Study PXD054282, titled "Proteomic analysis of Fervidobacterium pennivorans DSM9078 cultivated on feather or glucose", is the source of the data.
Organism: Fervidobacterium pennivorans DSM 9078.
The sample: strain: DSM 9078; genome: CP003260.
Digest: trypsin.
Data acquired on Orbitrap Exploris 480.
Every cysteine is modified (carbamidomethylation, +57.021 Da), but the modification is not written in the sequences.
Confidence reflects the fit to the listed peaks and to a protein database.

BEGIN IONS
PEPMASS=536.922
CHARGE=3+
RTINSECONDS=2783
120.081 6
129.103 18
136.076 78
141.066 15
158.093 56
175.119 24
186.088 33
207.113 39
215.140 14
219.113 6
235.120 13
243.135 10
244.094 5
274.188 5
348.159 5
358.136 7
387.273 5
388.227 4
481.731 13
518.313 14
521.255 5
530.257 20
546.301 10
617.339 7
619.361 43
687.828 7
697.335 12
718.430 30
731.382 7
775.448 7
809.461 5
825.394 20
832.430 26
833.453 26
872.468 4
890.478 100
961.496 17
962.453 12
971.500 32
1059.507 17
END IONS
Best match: AYSDLPHQYVMER
Reliability: 0.99
PTMs: none; Monoisotopic mass: 1607.7402 Da; Share of listed intensity explained: 39%; Bonds covered: 6 of 12; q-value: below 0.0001; Protein: GTPase (Ferpe_0985, H9UC52); Position in protein: 85-97; Protein's organism: Fervidobacterium pennivorans; Neutral mass: 1607.744 Da; Order not shown by the fragments: A1-Y2, S3-L5, Y9-E12
Interpreted peaks:
| m/z | ion |
|---|---|
| 136.08 | imm Y |
| 158.09 | y1-NH3 |
| 175.12 | y1 |
| 207.11 | a2 |
| 481.73 | y7++ |
| 521.26 | y8-H2O++ |
| 530.26 | y8++ |
| 687.83 | y11++ |
| 697.34 | y5 |
| 825.39 | y6 |
| 962.45 | y7 |
| 1059.51 | y8 |